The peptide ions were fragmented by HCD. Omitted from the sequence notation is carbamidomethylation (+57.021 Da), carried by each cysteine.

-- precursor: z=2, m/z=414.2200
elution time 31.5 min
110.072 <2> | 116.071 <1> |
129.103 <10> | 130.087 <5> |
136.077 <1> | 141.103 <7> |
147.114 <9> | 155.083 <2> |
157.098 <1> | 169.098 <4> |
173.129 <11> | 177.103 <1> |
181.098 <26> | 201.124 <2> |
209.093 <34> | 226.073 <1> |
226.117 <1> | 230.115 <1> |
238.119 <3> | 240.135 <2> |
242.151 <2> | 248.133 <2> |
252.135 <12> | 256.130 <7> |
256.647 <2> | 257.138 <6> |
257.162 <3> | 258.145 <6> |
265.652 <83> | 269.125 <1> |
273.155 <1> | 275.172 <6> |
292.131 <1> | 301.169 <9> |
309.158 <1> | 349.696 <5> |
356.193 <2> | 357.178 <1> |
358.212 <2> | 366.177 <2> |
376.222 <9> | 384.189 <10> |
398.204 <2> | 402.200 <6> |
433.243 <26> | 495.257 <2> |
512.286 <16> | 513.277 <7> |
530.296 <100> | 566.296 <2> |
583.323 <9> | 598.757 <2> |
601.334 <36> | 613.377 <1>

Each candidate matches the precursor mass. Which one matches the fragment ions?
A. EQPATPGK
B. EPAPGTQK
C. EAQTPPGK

B, namely EPAPGTQK.

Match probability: 99%
Interpreted peaks:
mz,ion
147.114,y1
275.172,y2
376.222,y3
433.243,y4
530.296,y5
265.652,y5^2
601.334,y6
301.169,y6^2
349.696,y7^2
129.103,y1-H2O
130.087,y1-NH3
257.162,y2-H2O
258.145,y2-NH3
358.212,y3-H2O
512.286,y5-H2O
256.647,y5-H2O^2
257.138,y5-NH3^2
583.323,y6-H2O
209.093,b2-H2O
141.103,int(PA-CO)
155.083,int(PG)
169.098,int(PA)
230.115,int(TQ)
238.119,int(PGT-H2O)
256.130,int(PGT)
384.189,int(PGTQ)